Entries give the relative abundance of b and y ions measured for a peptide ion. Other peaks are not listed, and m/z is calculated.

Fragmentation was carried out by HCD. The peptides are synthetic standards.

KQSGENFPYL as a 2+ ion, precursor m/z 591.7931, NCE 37
132.102	210	y1
257.161	90	b2
295.165	390	y2
322.654	20	b6^2
344.193	50	b3
392.218	380	y3
396.188	30	b7^2
401.214	20	b4
530.257	200	b5
539.286	20	y4
644.300	829	b6
791.368	999	b7
1051.484	60	b9

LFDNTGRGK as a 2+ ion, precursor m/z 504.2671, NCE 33
147.113	100	y1
204.134	40	y2
261.160	110	b2
316.677	30	y6^2
374.191	80	y7^2
376.187	50	b3
417.257	120	y4
447.725	290	y8^2
518.305	150	y5
632.347	390	y6
747.374	999	y7
804.400	20	b7
894.443	330	y8

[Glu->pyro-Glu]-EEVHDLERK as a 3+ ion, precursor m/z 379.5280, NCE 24
147.113	40	y1
152.111	160	y2^2
216.632	20	y3^2
241.082	150	b2
273.174	629	y4^2
296.622	30	b5^2
303.214	90	y2
330.687	210	y5^2
340.150	20	b3
399.217	999	y6^2
432.257	180	y3
448.751	440	y7^2
477.209	70	b4
495.736	80	b8^2
513.272	50	y8^2
545.341	50	y4
592.236	360	b5
660.367	120	y5
705.320	40	b6
834.363	60	b7

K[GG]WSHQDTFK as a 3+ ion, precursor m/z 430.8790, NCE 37
147.113	999	y1
294.181	400	y2
388.190	280	y6^2
395.229	440	y3
431.706	350	y7^2
448.704	100	b6^2
510.256	300	y4
524.746	200	y8^2
638.314	400	y5
775.373	270	y6
862.405	519	y7
1048.485	180	y8

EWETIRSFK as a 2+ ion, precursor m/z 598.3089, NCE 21
147.113	270	y1
316.129	140	b2
445.172	100	b3
533.788	829	y8^2
537.314	260	y4
546.219	90	b4
650.398	140	y5
751.446	639	y6
815.405	70	b6
880.489	999	y7
1049.505	400	b8

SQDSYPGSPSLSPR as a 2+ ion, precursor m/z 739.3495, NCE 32
216.098	180	b2
272.172	40	y2
331.125	110	b3
359.204	30	y3
418.157	70	b4
449.243	60	y9^2
530.775	10	y10^2
581.220	20	b5
656.373	120	y6
743.405	20	y7
800.426	60	y8
897.479	999	y9
1060.542	70	y10
1147.574	60	y11
1262.601	90	y12

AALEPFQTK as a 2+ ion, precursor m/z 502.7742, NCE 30
143.081	150	b2
147.113	30	y1
248.160	40	y2
256.166	200	b3
310.674	160	y5^2
376.219	70	y3
385.208	40	b4
523.287	60	y4
620.340	999	y5
749.383	190	y6
862.467	160	y7
933.504	20	y8

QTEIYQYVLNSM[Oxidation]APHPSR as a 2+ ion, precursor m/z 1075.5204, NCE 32
175.119	169	y1
230.114	369	b2
359.156	738	b3
359.204	999	y3
472.240	353	b4
496.263	77	y4
593.315	891	y5
635.304	200	b5
664.353	369	y6
811.388	77	y7
839.904	154	y14^2
898.420	353	y8
926.425	169	b7
960.967	77	y16^2
1012.463	661	y9
1025.494	169	b8
1125.547	953	y10
1224.615	692	y11
1387.679	661	y12
1515.737	400	y13
1678.801	246	y14

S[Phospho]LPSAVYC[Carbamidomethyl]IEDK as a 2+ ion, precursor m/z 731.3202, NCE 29
147.113	30	y1
262.140	60	y2
391.182	30	y3
504.266	20	y4
591.279	999	y10^2
647.821	20	y11^2
664.297	70	y5
827.360	220	y6
926.429	150	y7
997.466	140	y8
1084.498	220	y9
1181.551	200	y10

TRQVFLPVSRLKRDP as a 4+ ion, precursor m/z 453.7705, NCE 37
116.071	100	y1
231.098	10	y2
258.156	60	b2
324.198	10	y8^3
356.549	60	y9^3
386.215	150	b3
436.259	80	y7^2
485.283	370	b4
485.793	340	y8^2
515.294	20	y4
534.320	999	y9^2
590.862	100	y10^2
628.378	30	y5
632.352	380	b5
664.396	30	y11^2
745.436	40	b6

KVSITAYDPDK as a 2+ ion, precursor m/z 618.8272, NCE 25
147.113	90	y1
228.171	150	b2
262.140	40	y2
315.203	30	b3
359.193	999	y3
428.287	80	b4
474.219	60	y4
529.334	40	b5
600.372	50	b6
637.283	70	y5
708.320	90	y6
763.435	40	b7
809.368	200	y7
878.462	559	b8
922.452	60	y8
1009.484	549	y9
1090.542	60	b10
1108.552	230	y10

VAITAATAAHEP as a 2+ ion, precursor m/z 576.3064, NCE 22
116.071	230	y1
171.113	500	b2
245.113	40	y2
284.197	440	b3
382.172	170	y3
385.245	350	b4
434.712	60	y9^2
453.209	290	y4
456.282	390	b5
491.254	669	y10^2
518.775	150	b11^2
524.246	320	y5
526.772	30	y11^2
527.319	190	b6
625.294	509	y6
628.366	80	b7
696.331	899	y7
699.404	80	b8
767.368	619	y8
770.441	50	b9
868.416	999	y9
907.500	50	b10
981.500	290	y10
1036.542	140	b11
1052.537	80	y11

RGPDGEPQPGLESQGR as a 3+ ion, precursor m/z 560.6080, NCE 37
175.119	40	y1
232.140	20	y2
360.199	30	y3
419.196	10	b8^2
422.220	190	y8^2
426.210	220	b4
447.231	200	y4
483.231	110	b5
576.274	210	y5
612.274	999	b6
689.358	130	y6
709.326	70	b7
746.379	290	y7
837.385	240	b8
843.432	909	y8
991.459	30	b10